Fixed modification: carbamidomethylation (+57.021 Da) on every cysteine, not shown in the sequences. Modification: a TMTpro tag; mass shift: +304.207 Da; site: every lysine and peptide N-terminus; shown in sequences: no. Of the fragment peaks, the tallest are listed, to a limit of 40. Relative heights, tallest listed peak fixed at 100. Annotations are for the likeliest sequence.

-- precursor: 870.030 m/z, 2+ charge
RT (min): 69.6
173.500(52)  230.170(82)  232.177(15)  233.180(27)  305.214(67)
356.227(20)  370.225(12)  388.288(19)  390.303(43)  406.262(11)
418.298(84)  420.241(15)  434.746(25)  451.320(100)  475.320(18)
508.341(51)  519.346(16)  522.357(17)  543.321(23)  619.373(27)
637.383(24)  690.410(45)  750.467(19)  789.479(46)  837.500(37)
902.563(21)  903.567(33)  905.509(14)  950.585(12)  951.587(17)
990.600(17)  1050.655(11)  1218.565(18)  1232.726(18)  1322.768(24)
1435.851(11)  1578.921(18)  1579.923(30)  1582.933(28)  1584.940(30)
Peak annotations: 305.214 tag ion; 390.303 a1; 418.298 b1; 451.320 y1; 475.320 b2; 508.341 y2; 619.373 b4; 637.383 y3; 690.410 b5; 750.467 y4; 789.479 b6; 837.500 y5; 902.563 b7; 950.585 y6
Possible peptides: {"LGGSAVISLEGK": 0.90}
Molecular formula: C65[13C]14H137N15[15N]4O23
Calculated mass: 1738.0486 Da
Intensity explained: 50%
Cleavages seen: 10 of 11

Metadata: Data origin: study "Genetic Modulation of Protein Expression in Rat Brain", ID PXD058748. The sample material stems from Rattus norvegicus. Brain proteomes of two parental rat strains and 29 HXB/BXH recombinant inbred strains were profiled by TMT-based proteomics to map genetic regulation of protein expression. Runs are fractions of pooled TMT-labelled samples, so individual strains are mixed within each run. Sample details: material: whole brain. The peptides come from proteins digested with trypsin. Precursors were fragmented using HCD; instrument: Orbitrap Fusion.